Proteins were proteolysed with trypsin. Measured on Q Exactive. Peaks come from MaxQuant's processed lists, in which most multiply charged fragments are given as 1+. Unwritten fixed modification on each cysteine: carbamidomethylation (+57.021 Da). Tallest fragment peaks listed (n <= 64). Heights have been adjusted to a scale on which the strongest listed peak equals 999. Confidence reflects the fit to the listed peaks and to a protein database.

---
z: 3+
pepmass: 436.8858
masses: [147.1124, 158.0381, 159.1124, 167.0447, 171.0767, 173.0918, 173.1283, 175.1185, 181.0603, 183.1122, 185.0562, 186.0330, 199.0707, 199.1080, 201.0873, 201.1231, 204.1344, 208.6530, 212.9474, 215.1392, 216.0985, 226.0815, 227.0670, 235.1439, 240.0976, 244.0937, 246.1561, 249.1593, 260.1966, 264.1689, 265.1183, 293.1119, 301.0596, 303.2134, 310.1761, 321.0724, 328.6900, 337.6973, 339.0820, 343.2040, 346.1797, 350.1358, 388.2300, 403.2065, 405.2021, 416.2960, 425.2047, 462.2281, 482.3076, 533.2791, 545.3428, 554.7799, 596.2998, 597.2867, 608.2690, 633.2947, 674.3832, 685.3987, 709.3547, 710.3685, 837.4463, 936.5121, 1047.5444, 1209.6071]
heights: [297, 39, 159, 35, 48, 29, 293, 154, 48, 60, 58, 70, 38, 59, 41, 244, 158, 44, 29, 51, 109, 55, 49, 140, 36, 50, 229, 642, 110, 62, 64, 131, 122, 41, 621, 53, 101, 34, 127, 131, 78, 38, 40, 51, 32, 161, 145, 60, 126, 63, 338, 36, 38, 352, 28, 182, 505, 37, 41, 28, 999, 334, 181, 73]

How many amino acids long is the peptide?
Residue count: 10.

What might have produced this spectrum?
NEEVYEEIRK - 99%

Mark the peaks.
[(147.1124, "y1"), (303.2134, "y2"), (416.2960, "y3"), (208.6530, "y3^2+"), (545.3428, "y4"), (674.3832, "y5"), (337.6973, "y5^2+"), (837.4463, "y6"), (936.5121, "y7"), (533.2791, "y8^2+"), (244.0937, "b2"), (264.1689, "y4-18^2+"), (328.6900, "y5-18^2+"), (1047.5444, "y8-18"), (226.0815, "b2-18"), (227.0670, "b2-17"), (216.0985, "a2")]

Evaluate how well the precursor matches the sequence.
Theoretical m/z 436.8859; mass error -0.1 ppm.